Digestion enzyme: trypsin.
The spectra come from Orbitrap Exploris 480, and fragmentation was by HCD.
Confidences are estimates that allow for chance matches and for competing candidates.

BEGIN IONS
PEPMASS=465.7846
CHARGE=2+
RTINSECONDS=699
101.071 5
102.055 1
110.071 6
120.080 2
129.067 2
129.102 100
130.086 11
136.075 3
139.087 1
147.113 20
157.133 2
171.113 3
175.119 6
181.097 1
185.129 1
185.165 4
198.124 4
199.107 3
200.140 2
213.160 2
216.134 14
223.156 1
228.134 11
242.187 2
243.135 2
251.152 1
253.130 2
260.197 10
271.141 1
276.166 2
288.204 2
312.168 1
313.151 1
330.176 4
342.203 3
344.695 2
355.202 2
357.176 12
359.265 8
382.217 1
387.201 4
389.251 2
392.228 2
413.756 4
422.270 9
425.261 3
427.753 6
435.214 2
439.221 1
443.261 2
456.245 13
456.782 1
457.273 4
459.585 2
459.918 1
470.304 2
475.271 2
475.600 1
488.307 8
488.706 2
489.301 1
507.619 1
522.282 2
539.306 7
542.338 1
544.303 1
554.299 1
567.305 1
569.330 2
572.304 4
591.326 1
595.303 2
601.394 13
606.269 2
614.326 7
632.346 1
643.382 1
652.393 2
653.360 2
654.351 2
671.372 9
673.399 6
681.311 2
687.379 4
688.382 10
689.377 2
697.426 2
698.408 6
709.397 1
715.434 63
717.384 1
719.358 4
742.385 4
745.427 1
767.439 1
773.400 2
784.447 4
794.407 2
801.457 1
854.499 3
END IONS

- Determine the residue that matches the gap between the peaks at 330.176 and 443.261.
  Delta = 113.085; match: leucine or isoleucine (L/I) (residue mass 113.084).

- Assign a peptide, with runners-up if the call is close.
  SKNLEVLK (confidence 0.99)

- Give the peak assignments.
  129.102 -> y1-H2O; 715.434 -> y6; 147.113 -> y1; 216.134 -> b2; 601.394 -> y5; 456.245 -> int(NLEV); 357.176 -> int(NLE); 228.134 -> int(NL); 130.086 -> y1-NH3; 260.197 -> y2; 422.270 -> y7^2; 671.372 -> b6; 488.307 -> y4; 359.265 -> y3; 698.408 -> y6-NH3; 198.124 -> b2-H2O; 572.304 -> b5; 330.176 -> b3; 185.165 -> int(VL-CO); 457.273 -> parent-NH3^2; 413.756 -> y7-NH3^2; 342.203 -> int(LEV); 199.107 -> b2-NH3; 443.261 -> b4; 242.187 -> y2-H2O; 654.351 -> b6-NH3; 213.160 -> int(VL); 653.360 -> b6-H2O; 200.140 -> int(NL-CO); 697.426 -> y6-H2O; 243.135 -> int(LE); 312.168 -> b3-H2O; 456.782 -> parent-H2O^2; 313.151 -> b3-NH3; 102.055 -> Imm-E

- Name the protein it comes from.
  HlyD family efflux transporter periplasmic adaptor subunit (Amuc_0694, B2UPZ6), residues 89 to 96.

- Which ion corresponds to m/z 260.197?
  m/z 260.197: y2, the last 2 residues (LK), charge 1+.